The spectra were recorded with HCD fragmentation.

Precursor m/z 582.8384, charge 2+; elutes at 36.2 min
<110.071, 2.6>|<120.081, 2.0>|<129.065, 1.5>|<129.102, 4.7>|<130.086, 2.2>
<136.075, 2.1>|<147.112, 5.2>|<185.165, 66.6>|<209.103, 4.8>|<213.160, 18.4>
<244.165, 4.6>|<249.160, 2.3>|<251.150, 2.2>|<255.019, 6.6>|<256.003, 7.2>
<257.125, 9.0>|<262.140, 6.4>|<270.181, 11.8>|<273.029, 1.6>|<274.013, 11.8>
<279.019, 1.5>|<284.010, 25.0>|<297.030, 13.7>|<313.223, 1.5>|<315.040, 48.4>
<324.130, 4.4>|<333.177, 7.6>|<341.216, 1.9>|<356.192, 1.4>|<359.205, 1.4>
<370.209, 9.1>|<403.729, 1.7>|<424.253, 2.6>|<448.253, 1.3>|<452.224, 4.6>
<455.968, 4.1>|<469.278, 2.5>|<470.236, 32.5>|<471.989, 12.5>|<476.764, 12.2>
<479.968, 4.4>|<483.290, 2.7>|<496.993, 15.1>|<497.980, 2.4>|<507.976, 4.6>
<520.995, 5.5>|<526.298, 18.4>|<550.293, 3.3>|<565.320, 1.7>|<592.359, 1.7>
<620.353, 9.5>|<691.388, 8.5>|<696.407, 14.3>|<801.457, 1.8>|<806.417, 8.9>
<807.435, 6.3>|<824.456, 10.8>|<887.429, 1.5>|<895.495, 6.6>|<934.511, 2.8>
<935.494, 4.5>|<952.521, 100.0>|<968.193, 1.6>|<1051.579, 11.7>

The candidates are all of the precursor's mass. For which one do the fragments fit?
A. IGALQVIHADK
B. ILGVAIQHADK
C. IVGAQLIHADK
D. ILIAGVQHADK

IVGAQLIHADK, choice C. Ion matches (b and y): 7 for A, 7 for B, 16 for C and 6 for D.

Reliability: near certain, 99%
Annotated peaks: {"110.071": "H immonium", "129.065": "GA internal", "129.102": "y1-H2O", "130.086": "y1-NH3", "147.112": "y1", "185.165": "a2", "209.103": "HA internal", "213.160": "b2", "251.150": "IH internal", "257.125": "GAQ internal", "262.140": "y2", "270.181": "b3", "313.223": "a4", "324.130": "HAD internal", "333.177": "y3", "341.216": "b4", "356.192": "VGAQ internal", "370.209": "GAQL internal", "403.729": "y7-H2O++", "448.253": "y8++", "452.224": "y4-H2O", "469.278": "b5", "470.236": "y4", "476.764": "y9++", "526.298": "y10++", "696.407": "y6", "807.435": "y7-NH3", "824.456": "y7", "895.495": "y8", "934.511": "y9-H2O", "935.494": "y9-NH3", "952.521": "y9", "1051.579": "y10"}